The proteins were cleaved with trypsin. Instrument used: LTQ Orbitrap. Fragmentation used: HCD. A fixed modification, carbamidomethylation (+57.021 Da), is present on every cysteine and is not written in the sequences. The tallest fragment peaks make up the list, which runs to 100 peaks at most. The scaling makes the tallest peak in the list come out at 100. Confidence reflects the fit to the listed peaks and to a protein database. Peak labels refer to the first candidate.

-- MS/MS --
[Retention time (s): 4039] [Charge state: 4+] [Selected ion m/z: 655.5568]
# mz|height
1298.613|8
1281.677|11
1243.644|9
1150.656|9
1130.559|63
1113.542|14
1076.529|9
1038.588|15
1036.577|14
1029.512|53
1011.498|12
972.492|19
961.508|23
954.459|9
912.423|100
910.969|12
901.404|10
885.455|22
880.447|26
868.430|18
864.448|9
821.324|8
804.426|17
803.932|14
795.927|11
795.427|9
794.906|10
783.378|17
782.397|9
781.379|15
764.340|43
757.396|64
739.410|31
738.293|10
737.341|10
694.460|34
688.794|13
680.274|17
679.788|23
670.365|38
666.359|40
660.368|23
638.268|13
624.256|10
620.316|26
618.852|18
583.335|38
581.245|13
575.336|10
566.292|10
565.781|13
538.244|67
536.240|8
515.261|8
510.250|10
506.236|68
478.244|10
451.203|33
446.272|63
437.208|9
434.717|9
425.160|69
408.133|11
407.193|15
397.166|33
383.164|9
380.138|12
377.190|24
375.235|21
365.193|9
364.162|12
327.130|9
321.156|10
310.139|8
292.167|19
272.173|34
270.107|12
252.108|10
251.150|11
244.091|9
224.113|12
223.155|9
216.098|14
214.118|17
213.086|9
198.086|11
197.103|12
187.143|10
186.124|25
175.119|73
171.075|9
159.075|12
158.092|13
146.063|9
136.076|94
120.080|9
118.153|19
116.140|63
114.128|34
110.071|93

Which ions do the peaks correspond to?
immonium H: 110.07
a1+: 146.06
y1-NH3+: 158.09
int. TG: 159.08
y1+: 175.12
int. NT-H2O: 198.09
b3++: 213.09
int. NT: 216.10
int. HL-CO: 223.16
int. NH-CO: 224.11
int. EN: 244.09
int. HL: 251.15
int. NH: 252.11
y5++: 292.17
int. PEH: 364.16
int. NHL: 365.19
y3+: 375.24
a3+: 397.17
b3-NH3+: 408.13
b3+: 425.16
y8-NH3++: 434.72
y4+: 446.27
b7++: 451.20
a4+: 510.25
y10++: 515.26
b4+: 538.24
y11++: 565.78
b9++: 581.25
y5+: 583.34
b10++: 638.27
y6+: 670.37
b11-H2O++: 679.79
b11-NH3++: 680.27
b11++: 688.79
int. PEHMEN: 738.29
y7+: 757.40
b6+: 764.34
y8-NH3+: 868.43
y8+: 885.46
b7+: 901.40
y9+: 972.49
y10-H2O+: 1011.50
y10+: 1029.51
y11-NH3+: 1113.54
y11+: 1130.56
y12+: 1243.64

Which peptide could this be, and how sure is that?
(+42.01)-MNHLPEHMENTLTGSQSSHASLR
P(correct): 0.99

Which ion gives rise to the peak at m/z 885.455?
Assignment for m/z 885.455: y8+, i.e. the last 8 residues (QSSHASLR), charge 1+.

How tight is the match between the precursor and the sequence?
The deviation from the calculated m/z of 655.5564 is +0.6 ppm.

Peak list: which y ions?
y1, y3, y4, y5, y6, y7, y8, y9, y10, y11 and y12.

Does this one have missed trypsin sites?
None present.